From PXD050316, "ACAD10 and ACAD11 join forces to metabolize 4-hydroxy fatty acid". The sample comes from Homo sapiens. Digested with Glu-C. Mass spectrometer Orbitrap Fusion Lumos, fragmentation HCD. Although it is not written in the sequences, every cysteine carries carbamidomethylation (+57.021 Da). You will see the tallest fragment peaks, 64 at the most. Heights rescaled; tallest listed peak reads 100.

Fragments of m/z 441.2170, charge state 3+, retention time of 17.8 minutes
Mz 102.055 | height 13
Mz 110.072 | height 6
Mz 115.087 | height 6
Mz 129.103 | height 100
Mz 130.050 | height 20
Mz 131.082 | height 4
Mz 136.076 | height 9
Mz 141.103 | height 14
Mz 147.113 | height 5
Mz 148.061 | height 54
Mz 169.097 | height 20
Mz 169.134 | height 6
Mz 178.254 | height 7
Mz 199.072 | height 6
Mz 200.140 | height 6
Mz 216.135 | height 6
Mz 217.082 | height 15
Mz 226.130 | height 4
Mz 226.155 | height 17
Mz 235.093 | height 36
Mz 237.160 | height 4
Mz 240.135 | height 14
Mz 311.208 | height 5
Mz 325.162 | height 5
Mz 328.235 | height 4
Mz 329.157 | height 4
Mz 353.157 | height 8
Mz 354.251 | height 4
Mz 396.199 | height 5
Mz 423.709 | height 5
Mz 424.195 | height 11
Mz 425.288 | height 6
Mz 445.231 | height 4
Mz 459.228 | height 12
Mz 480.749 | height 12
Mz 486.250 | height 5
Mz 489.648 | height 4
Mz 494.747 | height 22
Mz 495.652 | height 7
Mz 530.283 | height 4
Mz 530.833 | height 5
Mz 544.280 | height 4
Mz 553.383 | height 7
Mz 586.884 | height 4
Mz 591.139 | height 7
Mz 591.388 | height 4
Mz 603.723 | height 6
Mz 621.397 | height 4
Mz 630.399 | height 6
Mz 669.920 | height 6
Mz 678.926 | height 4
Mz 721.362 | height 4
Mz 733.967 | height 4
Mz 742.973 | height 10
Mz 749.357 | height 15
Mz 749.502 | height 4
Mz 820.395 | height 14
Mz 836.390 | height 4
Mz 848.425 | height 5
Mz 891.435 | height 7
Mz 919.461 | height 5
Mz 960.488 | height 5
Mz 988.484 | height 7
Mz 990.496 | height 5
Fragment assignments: 148.06 is y1 +E, 235.09 is y2 +S, 329.16 is b3 +GRD, 749.36 is b6 +KYE, 423.71 is b7++ +P, 459.23 is b8++ +A, 988.48 is b9 +A, 494.75 is b9++, 544.28 is b10++ +V, 130.05 is y1-H2O, 217.08 is y2-H2O, 721.36 is a6, 960.49 is a9, 240.14 is int PAA, 102.06 is immonium E, 136.08 is immonium Y
Match: GRDKYEPAAVSE
Posterior probability: 99%
Modifications: none
Elemental formula: C56H88N16O21
Monoisotopic mass: 1320.6310 Da
Precursor mass error: -1.4 ppm
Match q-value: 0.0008
From protein: Sodium/potassium-transporting ATPase subunit alpha-1 (ATP1A1, P05023)
Residues: 6-17
Organism: Homo sapiens
Specificity: one end was not made by the enzyme